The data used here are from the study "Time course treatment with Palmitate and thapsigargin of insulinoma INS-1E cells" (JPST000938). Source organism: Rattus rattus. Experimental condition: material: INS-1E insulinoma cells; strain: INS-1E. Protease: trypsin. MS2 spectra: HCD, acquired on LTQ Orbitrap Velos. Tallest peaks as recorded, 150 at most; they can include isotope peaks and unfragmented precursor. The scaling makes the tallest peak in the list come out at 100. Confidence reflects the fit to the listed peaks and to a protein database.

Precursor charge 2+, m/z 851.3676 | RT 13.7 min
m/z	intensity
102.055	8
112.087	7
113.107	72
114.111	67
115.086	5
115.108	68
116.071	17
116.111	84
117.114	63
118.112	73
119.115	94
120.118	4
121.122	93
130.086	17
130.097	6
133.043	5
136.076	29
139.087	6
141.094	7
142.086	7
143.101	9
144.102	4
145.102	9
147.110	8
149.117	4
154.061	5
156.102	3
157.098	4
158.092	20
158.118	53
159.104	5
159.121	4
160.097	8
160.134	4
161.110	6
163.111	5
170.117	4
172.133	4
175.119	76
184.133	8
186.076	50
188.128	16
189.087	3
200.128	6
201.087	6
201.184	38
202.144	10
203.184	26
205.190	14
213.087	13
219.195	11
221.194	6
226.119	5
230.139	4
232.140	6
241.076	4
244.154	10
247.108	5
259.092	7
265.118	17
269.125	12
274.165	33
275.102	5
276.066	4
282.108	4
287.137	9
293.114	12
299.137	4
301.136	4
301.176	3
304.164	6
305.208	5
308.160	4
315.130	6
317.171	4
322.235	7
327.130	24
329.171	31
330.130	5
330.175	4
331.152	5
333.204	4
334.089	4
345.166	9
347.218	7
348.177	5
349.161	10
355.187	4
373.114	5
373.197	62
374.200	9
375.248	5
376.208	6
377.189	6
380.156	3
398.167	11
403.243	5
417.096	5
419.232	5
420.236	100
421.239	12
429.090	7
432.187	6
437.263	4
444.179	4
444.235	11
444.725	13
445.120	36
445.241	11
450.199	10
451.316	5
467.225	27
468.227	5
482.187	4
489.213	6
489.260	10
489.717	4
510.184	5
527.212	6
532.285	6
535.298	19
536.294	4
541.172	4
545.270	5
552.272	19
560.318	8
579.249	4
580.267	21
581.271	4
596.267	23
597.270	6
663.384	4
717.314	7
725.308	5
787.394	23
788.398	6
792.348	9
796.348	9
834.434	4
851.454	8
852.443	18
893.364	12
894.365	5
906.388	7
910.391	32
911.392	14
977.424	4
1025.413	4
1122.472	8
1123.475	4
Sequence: (itraq8)-DC(cam)PDNAEEYER
Match confidence: firm
Also possible: n/a
PTMs: an iTRAQ 8-plex tag on the N-terminus and carbamidomethylation on C2
Theoretical neutral mass: 1700.7255 Da
Precursor error: -2.8 ppm
Residues the ladder does not order: none
Fragment assignments: b1 at 420.236 | tag reporter at 119.115 | tag reporter at 121.122 | tag reporter at 116.111 | y1 at 175.119 | tag reporter at 118.112 | tag reporter at 113.107 | tag reporter at 115.108 | tag reporter at 114.111 | tag reporter at 117.114 | y7 at 910.391 | imm. Y at 136.076 | y3 at 467.225 | internal PDN at 327.130 | y4 at 596.267 | b2 at 580.267 | y1-NH3 at 158.092 | a2 at 552.272 | y7 isotope at 911.392 | b1 isotope at 421.239 | y7-NH3 at 893.364 | internal PDNA at 398.167 | y3-NH3 at 450.199 | y6 at 796.348 | b4 at 792.348 | y2-NH3 at 287.137 | imm. E at 102.055 | y9 at 1122.472 | imm. R-NH3 at 112.087 | b5 at 906.388 | y2 at 304.164 | internal PDNAE at 527.212 | internal NAE at 315.130 | y4 isotope at 597.270 | tag ion at 305.208 | y5 at 725.308 | internal AEE at 330.130 | y3 isotope at 468.227 | y7-NH3 isotope at 894.365 | internal C(cam)PD at 373.114 | imm. C(cam) at 133.043 | y9 isotope at 1123.475 | b2 isotope at 581.271 | tag reporter at 120.118 | b6 at 977.424 | internal NAEE at 444.179 | y4-NH3 at 579.249 | y8 at 1025.413